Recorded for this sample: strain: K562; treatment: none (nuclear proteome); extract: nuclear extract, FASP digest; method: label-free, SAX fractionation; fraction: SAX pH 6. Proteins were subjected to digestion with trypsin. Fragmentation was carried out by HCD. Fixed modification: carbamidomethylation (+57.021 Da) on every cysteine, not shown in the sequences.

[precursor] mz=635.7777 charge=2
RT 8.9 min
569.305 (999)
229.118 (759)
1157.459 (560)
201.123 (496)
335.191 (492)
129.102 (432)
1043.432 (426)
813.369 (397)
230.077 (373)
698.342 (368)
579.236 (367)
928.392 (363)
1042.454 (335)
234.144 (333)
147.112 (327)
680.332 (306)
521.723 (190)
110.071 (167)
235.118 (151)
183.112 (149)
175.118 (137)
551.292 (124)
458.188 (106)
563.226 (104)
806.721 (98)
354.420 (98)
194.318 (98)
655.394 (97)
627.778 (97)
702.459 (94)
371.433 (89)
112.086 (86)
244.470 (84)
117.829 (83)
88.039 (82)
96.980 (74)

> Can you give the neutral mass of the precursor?
Taking the proton mass 1.00728 off the m/z and then multiplying by 2 gives 1269.541 Da.

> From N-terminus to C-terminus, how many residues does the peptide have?
It has 11 residues.

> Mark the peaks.
88.039 immonium D, 110.071 immonium H, 129.102 y1-18, 147.112 y1, 201.123 a2, 229.118 b2, 230.077 int. DN, 234.144 y2, 235.118 int. PH, 335.191 y3, 458.188 b4, 521.723 y9^2, 551.292 y5-18, 569.305 y5, 579.236 y10^2, 680.332 y6-18, 698.342 y6, 813.369 y7, 928.392 y8, 1042.454 y9, 1157.459 y10

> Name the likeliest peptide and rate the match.
#1 IDNDDEPHTSK (confidence 0.99)

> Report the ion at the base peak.
The peak at m/z 569.305 is y5: the last 5 residues (PHTSK), charge 1+.

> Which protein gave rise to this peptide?
Inositol hexakisphosphate and diphosphoinositol-pentakisphosphate kinase 2 (PPIP5K2, O43314), residues 927 to 937.

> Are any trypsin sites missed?
None were missed.